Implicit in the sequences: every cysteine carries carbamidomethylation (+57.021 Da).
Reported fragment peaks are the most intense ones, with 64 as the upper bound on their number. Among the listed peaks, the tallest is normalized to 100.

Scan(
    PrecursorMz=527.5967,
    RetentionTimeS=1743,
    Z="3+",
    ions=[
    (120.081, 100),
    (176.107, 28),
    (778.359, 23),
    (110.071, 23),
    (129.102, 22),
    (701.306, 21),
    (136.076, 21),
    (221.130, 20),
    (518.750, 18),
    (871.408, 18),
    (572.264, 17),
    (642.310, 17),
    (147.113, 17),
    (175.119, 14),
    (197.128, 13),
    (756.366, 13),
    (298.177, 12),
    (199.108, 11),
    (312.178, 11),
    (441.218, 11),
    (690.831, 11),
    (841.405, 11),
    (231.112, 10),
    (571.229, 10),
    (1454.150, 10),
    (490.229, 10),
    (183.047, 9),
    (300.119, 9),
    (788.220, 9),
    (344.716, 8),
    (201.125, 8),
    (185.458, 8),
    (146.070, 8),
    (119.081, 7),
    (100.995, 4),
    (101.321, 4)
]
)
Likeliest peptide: TPVPDSLGLEMEHR, high, 99%
Modified residues: none | Precursor mass error: +1.2 ppm | Intensity explained: 29% | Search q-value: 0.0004 | Protein match: Protein prenyltransferase alpha subunit repeat-containing protein 1 (PTAR1, Q7Z6K3) | Organism: Homo sapiens
Assignments: {"y1": 175.119, "y2": 312.178, "y3": 441.218, "y4": 572.264, "y5": 701.306, "y7": 871.408, "y11++": 642.310, "b2": 199.108, "b3": 298.177, "internal-PDS": 300.119, "imm. H": 110.071}

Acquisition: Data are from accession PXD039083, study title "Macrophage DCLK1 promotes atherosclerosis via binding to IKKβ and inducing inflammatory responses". The sample was taken from Homo sapiens. The protease here was trypsin. Mass spectrometer Q Exactive Plus, fragmentation HCD.